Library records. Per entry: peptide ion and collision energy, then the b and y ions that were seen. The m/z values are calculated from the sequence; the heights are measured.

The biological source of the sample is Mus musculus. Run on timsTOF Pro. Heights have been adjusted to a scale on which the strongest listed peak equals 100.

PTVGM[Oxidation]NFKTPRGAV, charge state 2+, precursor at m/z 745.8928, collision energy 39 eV
355.198:43 "b4", 402.246:63 "y4", 499.299:67 "y5", 502.233:59 "b5", 600.346:100 "y6", 728.441:42 "y7", 763.344:53 "b7", 875.510:48 "y8", 891.439:63 "b8", 989.553:48 "y9",
992.487:45 "b9"

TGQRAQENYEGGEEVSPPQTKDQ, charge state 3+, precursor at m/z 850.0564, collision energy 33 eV
390.198:26 "y3", 407.209:81 "y7^2", 443.212:65 "b8^2", 443.236:14 "b4", 450.725:50 "y8^2", 491.246:37 "y4", 514.273:18 "b5", 524.744:52 "b9^2", 589.265:42 "b10^2", 629.302:40 "y11^2",
642.332:28 "b6", 646.287:33 "b12^2", 710.808:47 "b13^2", 716.357:29 "y6", 771.374:26 "b7", 775.329:100 "b14^2", 813.410:81 "y7", 824.864:38 "b15^2", 832.376:46 "y15^2", 868.380:57 "b16^2",
885.417:13 "b8", 900.442:63 "y8", 916.906:39 "b17^2", 965.432:38 "b18^2", 999.511:32 "y9", 1029.462:40 "b19^2", 1048.481:13 "b9", 1079.985:24 "b20^2"

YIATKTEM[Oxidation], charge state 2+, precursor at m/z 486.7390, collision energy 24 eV
348.192:10 "b3", 396.144:2 "y3", 449.239:4 "b4", 524.238:12 "y4", 625.286:23 "y5", 696.323:100 "y6", 807.425:17 "b7", 809.407:12 "y7"

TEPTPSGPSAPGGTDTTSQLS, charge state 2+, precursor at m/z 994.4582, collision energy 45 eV
347.193:36 "y3", 429.198:100 "b4", 434.225:21 "y4", 526.251:66 "b5", 535.272:52 "y5", 613.283:20 "b6", 636.320:26 "y6", 670.304:63 "b7", 854.389:53 "b9", 909.416:10 "y9",
925.426:81 "b10", 1022.479:50 "b11", 1063.490:36 "y11", 1079.500:9 "b12"

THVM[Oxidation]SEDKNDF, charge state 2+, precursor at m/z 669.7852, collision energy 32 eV
338.182:34 "b3", 395.156:52 "y3", 485.218:17 "b4", 523.251:56 "y4", 572.250:37 "b5", 638.278:100 "y5", 701.292:53 "b6", 816.319:36 "b7", 854.353:38 "y7", 944.414:41 "b8",
1001.388:28 "y8", 1100.456:15 "y9"

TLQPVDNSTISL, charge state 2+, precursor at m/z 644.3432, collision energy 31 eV
332.218:51 "y3", 343.198:70 "b3", 433.266:40 "y4", 520.298:48 "y5", 539.319:58 "b5", 634.341:37 "y6", 654.346:67 "b6", 749.368:46 "y7", 855.421:70 "b8", 945.489:100 "y9",
956.468:54 "b9", 1069.552:38 "b10"

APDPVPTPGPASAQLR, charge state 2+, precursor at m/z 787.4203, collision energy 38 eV
381.177:100 "b4", 480.245:55 "b5", 645.368:42 "y6", 678.346:56 "b7", 742.421:19 "y7", 799.442:33 "y8", 896.495:19 "y9", 997.543:22 "y10", 1094.595:60 "y11"

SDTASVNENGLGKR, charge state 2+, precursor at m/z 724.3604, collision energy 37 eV
304.114:57 "b3", 360.235:72 "y3", 375.151:27 "b4", 462.183:77 "b5", 530.341:55 "y5", 561.251:100 "b6", 644.384:79 "y6", 675.294:68 "b7", 773.426:17 "y7", 804.337:53 "b8",
887.469:92 "y8", 975.401:32 "b10", 986.538:77 "y9", 1073.570:91 "y10"